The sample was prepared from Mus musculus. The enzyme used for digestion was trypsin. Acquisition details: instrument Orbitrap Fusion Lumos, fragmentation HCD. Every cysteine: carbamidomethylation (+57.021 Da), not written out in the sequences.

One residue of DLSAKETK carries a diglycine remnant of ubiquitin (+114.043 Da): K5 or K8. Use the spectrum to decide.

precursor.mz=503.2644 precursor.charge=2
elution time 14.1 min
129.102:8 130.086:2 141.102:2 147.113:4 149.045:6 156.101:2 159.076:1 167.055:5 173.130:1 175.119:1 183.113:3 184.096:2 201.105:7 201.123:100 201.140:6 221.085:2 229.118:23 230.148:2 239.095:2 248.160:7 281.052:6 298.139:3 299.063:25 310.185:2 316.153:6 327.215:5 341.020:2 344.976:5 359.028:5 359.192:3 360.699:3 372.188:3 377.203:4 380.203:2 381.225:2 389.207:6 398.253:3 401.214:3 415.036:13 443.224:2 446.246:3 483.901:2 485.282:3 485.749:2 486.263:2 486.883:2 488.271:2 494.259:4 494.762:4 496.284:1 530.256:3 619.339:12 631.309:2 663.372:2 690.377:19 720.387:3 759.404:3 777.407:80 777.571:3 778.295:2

It is on K5, making the peptide DLSAK(gg)ETK. When tested against y1 at 147.113, y2 at 248.160 and y3 at 377.203, the placement at K5 holds and the placement at K8 does not.

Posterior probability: 0.99
Ions assigned:
mz,ion
201.123,a2
777.407,y6
229.118,b2
690.377,y5
619.339,y4
129.102,y1-H2O
248.160,y2
389.207,y6²⁺
316.153,b3
494.762,prec-H2O²⁺ M+1
147.113,y1
494.259,prec-H2O²⁺
377.203,y3
759.404,y6-H2O
530.256,internal SAK(gg)E
359.192,y3-H2O
298.139,b3-H2O
401.214,internal SAK(gg)
372.188,internal K(gg)E
380.203,y6-H2O²⁺
443.224,internal AK(gg)E
130.086,y1-NH3
230.148,y2-H2O
159.076,internal SA